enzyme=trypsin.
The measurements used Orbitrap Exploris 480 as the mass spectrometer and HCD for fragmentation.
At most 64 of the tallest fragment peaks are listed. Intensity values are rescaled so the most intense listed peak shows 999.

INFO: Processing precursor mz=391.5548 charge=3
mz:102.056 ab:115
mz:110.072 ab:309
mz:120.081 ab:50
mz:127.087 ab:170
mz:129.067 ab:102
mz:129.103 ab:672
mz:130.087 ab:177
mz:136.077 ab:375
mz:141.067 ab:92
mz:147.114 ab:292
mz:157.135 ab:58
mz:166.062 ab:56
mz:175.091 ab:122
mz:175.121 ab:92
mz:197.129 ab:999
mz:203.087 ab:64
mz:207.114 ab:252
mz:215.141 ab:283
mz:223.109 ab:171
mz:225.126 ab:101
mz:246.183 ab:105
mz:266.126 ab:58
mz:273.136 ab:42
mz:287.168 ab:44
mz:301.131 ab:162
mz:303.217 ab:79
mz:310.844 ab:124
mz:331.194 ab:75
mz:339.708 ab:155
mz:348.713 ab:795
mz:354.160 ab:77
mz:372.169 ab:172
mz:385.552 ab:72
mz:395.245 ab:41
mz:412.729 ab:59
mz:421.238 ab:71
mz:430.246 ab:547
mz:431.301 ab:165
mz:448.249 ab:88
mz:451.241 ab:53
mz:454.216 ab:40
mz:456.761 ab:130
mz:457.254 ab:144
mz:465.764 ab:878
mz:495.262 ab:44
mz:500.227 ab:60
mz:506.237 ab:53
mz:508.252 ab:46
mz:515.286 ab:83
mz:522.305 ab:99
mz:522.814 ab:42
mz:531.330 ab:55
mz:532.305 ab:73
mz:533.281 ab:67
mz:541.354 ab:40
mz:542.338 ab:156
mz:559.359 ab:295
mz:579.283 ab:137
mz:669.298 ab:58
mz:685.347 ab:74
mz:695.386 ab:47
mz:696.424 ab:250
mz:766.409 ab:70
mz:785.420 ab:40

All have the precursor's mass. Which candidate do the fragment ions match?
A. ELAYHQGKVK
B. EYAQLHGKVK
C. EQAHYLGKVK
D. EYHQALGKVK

ELAYHQGKVK, candidate A.

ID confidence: near certain
Matched peaks: a1 (102.06) | imm. H (110.07) | y1-H2O (129.10) | y1-NH3 (130.09) | imm. Y (136.08) | y1 (147.11) | a2 (215.14) | b2-H2O (225.13) | y2 (246.18) | HQ internal (266.13) | YH-CO internal (273.14) | y7³⁺ (287.17) | YH internal (301.13) | y8³⁺ (310.84) | y6²⁺ (348.71) | AYH internal (372.17) | parent-H2O³⁺ (385.55) | y7²⁺ (430.25) | y4 (431.30) | HQGK internal (451.24) | y8-NH3²⁺ (457.25) | y8²⁺ (465.76) | AYHQ internal (500.23) | y9²⁺ (522.31) | y5-NH3 (542.34) | y5 (559.36) | y6 (696.42)